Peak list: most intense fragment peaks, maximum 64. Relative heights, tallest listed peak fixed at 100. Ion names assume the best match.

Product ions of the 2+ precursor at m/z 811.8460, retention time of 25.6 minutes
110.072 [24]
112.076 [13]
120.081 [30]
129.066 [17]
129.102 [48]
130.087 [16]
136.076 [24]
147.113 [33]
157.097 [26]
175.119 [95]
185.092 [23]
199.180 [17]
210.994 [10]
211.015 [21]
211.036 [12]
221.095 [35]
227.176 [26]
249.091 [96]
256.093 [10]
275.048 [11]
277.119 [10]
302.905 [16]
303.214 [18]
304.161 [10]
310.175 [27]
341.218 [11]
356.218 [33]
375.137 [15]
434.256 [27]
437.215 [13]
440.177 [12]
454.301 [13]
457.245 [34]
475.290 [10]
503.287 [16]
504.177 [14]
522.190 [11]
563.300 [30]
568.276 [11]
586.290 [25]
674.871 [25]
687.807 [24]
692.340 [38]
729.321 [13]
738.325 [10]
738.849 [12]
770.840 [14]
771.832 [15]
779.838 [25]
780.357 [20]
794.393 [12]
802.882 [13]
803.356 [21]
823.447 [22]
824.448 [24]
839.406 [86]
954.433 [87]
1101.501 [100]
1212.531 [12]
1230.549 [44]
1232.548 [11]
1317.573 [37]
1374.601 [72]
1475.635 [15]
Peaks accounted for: 120.081 -> imm. F | 175.119 -> y1 | 185.092 -> b2-CH4SO | 221.095 -> a2 | 249.091 -> b2 | 277.119 -> internal EF | 303.214 -> y2 | 375.137 -> b4-H2O | 434.256 -> y3 | 504.177 -> b5-H2O | 522.190 -> b5 | 563.300 -> y4 | 687.807 -> y11^2 | 692.340 -> y5 | 729.321 -> y12-H2O^2 | 738.325 -> y12^2 | 839.406 -> y6 | 954.433 -> y7 | 1101.501 -> y8 | 1212.531 -> y9-H2O | 1230.549 -> y9 | 1317.573 -> y10 | 1374.601 -> y11 | 1475.635 -> y12
Peptide matches: {"M[Oxidation]TGSEFDFEEMKR": 0.99}
PTMs: oxidation on M1 | Molecular formula: C68H103N17O25S2 | Theoretical neutral mass: 1621.6752 Da | Mass error: +1.4 ppm | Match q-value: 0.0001 | Taxon: Homo sapiens | Order taken from the database: none

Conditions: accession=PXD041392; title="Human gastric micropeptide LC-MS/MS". The specimen is from Homo sapiens. Sample conditions: extract: 3-10 kDa ultrafiltration fraction. Cleaved with trypsin. The mass spectrometer used was Orbitrap Fusion Lumos, with HCD as the fragmentation method.